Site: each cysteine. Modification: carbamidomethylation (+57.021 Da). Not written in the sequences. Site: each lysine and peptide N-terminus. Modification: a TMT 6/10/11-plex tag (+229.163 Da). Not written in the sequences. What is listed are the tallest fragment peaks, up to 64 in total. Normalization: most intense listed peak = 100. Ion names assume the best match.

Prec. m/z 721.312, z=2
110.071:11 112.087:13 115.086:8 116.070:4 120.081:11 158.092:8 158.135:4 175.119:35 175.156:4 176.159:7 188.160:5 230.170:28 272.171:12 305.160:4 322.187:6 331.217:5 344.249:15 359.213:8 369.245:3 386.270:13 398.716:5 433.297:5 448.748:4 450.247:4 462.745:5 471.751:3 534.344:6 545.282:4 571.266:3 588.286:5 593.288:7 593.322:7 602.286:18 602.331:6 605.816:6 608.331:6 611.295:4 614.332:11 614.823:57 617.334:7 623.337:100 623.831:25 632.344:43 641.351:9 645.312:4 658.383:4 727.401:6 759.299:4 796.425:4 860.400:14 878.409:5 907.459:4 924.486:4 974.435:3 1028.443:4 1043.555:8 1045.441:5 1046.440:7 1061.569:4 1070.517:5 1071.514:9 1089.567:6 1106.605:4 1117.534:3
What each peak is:
mz,ion
112.087,immonium R-NH3
120.081,immonium F
158.092,y1-NH3
175.119,y1
230.170,tag ion
305.160,y2-NH3
322.187,y2
386.270,b1
450.247,y3
641.351,b4-NH3
658.383,b4
727.401,b5-H3PO4
Interpretation: RSQGS[+79.9663]S[+79.9663]QFR - probable
Modified residues: phosphorylation on S5 and phosphorylation on S6; Molecular formula: C50[13C]4H91N18[15N]O23P2; Share of listed intensity explained: 21%; Order taken from the database: S2-G4

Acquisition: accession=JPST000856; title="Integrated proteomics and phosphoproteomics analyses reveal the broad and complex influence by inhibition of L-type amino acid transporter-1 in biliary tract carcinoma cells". The sample is from Homo sapiens. Recorded for this sample: strain: KKU-100; material: biliary tract cancer cells; extract: IMAC phosphopeptide enrichment. Digest: trypsin. Measurements were performed with Q Exactive as the instrument.